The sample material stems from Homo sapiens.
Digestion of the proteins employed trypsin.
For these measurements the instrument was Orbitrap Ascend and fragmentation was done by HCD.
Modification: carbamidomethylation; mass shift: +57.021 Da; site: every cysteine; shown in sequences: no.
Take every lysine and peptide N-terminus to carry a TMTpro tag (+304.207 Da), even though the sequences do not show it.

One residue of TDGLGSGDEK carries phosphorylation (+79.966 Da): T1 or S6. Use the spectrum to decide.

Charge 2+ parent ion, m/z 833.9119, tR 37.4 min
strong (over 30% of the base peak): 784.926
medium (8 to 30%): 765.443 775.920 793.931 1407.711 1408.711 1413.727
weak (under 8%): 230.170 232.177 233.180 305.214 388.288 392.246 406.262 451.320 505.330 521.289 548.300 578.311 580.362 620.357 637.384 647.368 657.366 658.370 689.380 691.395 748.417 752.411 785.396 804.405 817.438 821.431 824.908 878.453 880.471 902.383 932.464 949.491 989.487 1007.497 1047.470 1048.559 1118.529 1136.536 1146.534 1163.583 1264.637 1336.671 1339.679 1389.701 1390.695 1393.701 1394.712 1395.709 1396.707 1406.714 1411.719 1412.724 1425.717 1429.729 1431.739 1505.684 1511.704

The answer is S6, corresponding to TDGLGS(ph)GDEK. For b2 at 521.289, b4 at 691.395 and b5 at 748.417, S6 gives a match and placement on T1 gives none.

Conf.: 0.95
Other candidates: TDGLGS(ph)DGEK (confidence 0.05)
Explained peaks for the leading candidate: 451.320 is y1 +K | 580.362 is y2 +E | 752.411 is y4 +GD | 1146.534 is y8 | 406.262 is b1 +T | 521.289 is b2 +D | 578.311 is b3 +G | 691.395 is b4 +L | 748.417 is b5 +G | 821.431 is y5-H3PO4 | 902.383 is y5-NH3 | 878.453 is y6-H3PO4 | 1048.559 is y8-H3PO4 | 1163.583 is y9-H3PO4 | 817.438 is b6-H3PO4 | 989.487 is b8-H3PO4 | 1118.529 is b9-H3PO4 | 784.926 is parent-H3PO4^2 | 824.908 is parent-H2O^2 | 305.214 is cleaved tag